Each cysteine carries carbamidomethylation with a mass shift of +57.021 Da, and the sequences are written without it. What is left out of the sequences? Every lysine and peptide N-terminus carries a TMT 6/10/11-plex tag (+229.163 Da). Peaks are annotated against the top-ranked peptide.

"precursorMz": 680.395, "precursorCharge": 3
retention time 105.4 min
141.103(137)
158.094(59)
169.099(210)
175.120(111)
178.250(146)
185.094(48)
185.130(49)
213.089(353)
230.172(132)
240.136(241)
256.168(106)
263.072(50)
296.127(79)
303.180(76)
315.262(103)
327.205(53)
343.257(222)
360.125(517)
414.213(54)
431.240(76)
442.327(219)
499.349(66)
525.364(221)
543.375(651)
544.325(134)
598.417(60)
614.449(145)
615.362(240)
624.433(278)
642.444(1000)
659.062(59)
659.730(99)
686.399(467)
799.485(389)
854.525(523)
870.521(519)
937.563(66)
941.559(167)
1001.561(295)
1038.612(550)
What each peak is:
175.12 y1+
303.18 y3+
431.24 y4+
544.33 y5+
615.36 y6+
686.40 y7+
799.49 y8+
870.52 y9+
941.56 y10+
1038.61 y11+
343.26 b1+
442.33 b2+
543.38 b3+
642.44 b4+
854.53 b6+
1001.56 b7+
158.09 y1-NH3+
414.21 y4-NH3+
525.36 b3-H2O+
624.43 b4-H2O+
937.56 b7-CH4SO+
315.26 a1+
614.45 a4+
659.06 precursor-CH4SO+++
141.10 PA-CO internal
169.10 PA internal
185.09 PD-CO internal
185.13 AL internal
213.09 PD internal
240.14 PAA internal
256.17 AAL internal
263.07 DM(ox) internal
327.21 AALA internal
360.13 PDM(ox) internal
230.17 tag ion
Candidates, best first:
1. IVTVPDM(ox)PAALAALQAGR: almost certain
Modified residues: oxidation on M7
Share of listed intensity explained: 95%
Cleavages seen: 15 of 17
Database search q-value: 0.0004
Protein: Ectoine/hydroxyectoine ABC transporter solute-binding protein (Dhaf_0746, B8FW24)
Taxon: Desulfitobacterium hafniense
Order not shown by the fragments: P5-D6, A16-G17

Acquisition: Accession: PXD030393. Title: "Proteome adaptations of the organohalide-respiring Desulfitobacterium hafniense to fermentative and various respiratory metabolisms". Sample organism: Desulfitobacterium hafniense DCB-2. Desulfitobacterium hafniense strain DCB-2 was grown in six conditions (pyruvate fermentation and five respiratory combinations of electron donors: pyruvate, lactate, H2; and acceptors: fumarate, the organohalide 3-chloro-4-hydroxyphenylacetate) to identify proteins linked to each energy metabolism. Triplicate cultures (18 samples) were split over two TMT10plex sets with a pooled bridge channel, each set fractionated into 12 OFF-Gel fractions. Experimental condition: strain: DCB-2; material: cells; extract: OFF-Gel peptide fraction; fraction: 04. The peptides come from proteins digested with trypsin. Instrument: Orbitrap Fusion Lumos (fragmentation by HCD).